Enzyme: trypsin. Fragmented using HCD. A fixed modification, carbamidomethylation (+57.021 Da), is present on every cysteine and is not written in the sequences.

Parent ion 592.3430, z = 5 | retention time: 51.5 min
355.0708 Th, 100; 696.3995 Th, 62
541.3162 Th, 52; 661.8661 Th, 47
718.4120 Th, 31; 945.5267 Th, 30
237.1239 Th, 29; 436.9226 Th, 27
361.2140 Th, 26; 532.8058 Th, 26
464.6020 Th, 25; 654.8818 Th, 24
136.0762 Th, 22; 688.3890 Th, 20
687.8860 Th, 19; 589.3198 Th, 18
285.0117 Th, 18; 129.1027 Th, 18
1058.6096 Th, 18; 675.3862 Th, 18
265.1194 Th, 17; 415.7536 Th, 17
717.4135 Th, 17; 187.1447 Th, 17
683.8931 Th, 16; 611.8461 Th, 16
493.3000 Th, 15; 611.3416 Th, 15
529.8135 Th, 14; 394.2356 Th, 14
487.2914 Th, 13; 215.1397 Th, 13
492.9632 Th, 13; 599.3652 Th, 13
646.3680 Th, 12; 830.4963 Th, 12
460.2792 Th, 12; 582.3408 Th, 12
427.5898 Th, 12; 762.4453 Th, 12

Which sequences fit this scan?
- EARRRAVIEVQTLITYIDLKEALEK (99%)

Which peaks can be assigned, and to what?
460.2792 -> y4+, 589.3198 -> y5+, 717.4135 -> y6+, 830.4963 -> y7+, 415.7536 -> y7++, 945.5267 -> y8+, 1058.6096 -> y9+, 529.8135 -> y9++, 611.3416 -> y10++, 661.8661 -> y11++, 718.4120 -> y12++, 541.3162 -> b9++, 361.2140 -> b9+++, 394.2356 -> b10+++, 654.8818 -> b11++, 436.9226 -> b11+++, 129.1027 -> y1-H2O+, 532.8058 -> b9-NH3++, 582.3408 -> b10-NH3++, 646.3680 -> b11-NH3++, 696.3995 -> b12-H2O++, 187.1447 -> int TL-CO, 215.1397 -> int TL, 237.1239 -> int TY-CO, 265.1194 -> int TY, 136.0762 -> immonium Y, 611.8461 -> y10++ isotope

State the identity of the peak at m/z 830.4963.
At m/z 830.4963 the ion is y7+, which denotes the last 7 residues (LKEALEK), charge 1+.

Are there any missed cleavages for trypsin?
Missed cleavage count: 4; located after R3, R4, R5 and K20.

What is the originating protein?
BAG family molecular chaperone regulator 5 (BAG5, Q9UL15), residues 330 to 354.